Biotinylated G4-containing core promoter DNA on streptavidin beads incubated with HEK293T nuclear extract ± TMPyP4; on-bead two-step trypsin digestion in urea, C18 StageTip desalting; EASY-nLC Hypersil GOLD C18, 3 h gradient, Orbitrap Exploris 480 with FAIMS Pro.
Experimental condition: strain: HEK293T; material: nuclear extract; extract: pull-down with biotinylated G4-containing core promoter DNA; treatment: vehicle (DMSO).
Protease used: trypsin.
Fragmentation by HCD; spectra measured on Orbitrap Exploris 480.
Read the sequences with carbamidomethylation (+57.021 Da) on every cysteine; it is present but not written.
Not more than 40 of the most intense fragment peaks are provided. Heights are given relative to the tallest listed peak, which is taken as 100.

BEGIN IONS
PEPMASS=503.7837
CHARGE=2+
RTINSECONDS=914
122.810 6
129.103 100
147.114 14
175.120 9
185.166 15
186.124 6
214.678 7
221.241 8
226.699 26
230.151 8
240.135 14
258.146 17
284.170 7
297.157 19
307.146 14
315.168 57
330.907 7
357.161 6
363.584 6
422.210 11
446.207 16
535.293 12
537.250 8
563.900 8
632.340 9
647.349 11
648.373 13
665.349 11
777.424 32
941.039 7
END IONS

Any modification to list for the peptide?
No, none.

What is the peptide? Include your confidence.
TKELIGSMK
Match confidence: 0.99
Lower-ranked matches: none close

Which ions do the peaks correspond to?
y1-H2O: 129.103
y7: 777.424
y1: 147.114
y6: 648.373
y5: 535.293
y4: 422.210
b2: 230.151